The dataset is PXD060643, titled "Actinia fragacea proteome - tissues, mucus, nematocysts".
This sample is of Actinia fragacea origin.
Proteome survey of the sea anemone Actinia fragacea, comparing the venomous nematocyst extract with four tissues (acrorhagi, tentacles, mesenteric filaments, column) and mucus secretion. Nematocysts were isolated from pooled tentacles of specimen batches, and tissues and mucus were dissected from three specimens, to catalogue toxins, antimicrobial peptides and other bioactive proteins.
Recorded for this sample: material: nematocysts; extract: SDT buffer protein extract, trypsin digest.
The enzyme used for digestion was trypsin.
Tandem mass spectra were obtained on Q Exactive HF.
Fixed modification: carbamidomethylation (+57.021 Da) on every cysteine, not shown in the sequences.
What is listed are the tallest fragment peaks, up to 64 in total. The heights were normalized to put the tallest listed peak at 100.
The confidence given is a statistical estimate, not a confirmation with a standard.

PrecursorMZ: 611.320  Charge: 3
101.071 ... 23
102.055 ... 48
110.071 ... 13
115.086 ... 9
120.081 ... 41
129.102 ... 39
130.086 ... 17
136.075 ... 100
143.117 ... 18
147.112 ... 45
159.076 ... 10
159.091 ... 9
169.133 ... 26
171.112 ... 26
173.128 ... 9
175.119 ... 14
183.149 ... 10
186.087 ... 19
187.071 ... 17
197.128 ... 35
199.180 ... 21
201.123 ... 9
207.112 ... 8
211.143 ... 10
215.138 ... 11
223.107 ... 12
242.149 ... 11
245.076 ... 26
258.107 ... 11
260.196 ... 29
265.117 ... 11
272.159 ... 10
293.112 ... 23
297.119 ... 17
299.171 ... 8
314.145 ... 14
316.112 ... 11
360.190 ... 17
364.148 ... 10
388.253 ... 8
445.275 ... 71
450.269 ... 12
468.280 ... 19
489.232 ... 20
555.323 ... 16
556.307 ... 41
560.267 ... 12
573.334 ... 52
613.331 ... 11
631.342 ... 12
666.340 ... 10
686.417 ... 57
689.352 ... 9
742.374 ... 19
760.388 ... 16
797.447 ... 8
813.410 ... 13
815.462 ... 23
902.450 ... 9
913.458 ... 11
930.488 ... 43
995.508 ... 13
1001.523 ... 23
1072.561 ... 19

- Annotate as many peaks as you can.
  y1 (147.112), y2 (260.196), y3 (388.253), y4 (445.275), y5 (573.334), y6 (686.417), y7 (815.462), y8 (930.488), y9 (1001.523), y10 (1072.561), b2 (171.112), b3 (272.159), b5 (468.280), b6 (631.342), b7 (760.388), y1-H2O (129.102), y1-NH3 (130.086), y5-NH3 (556.307), y7-H2O (797.447), y8-NH3 (913.458), b5-H2O (450.269), b6-H2O (613.331), b7-H2O (742.374), b8-H2O (813.410), a2 (143.117), internal GT (159.076), internal PV-CO (169.133), internal QG (186.087), internal AD (187.071), internal PV (197.128), internal LQ (242.149), internal DE (245.076), internal AAD (258.107), internal YE-CO (265.117), internal YE (293.112), internal LQG (299.171), internal QGQ (314.145), internal ADE (316.112), internal PVY (360.190), internal YEA (364.148), internal PVYE (489.232), internal PVYEA (560.267), imm Q (101.071), imm E (102.055), imm Y (136.075)

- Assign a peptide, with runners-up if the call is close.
  1. IGTPVYEAADELQGQLK - 99%

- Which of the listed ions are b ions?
  b2, b3, b5, b6 and b7.

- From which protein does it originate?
  Glutathione hydrolase 1 proenzyme-like (LOC116294740, A0A6P8I069, Actinia tenebrosa), residues 186 to 202.

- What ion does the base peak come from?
  m/z 136.075 corresponds to imm Y, i.e. the immonium ion of tyrosine.

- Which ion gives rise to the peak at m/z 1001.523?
  m/z 1001.523, ion y9, the last 9 residues (ADELQGQLK), charge 1+.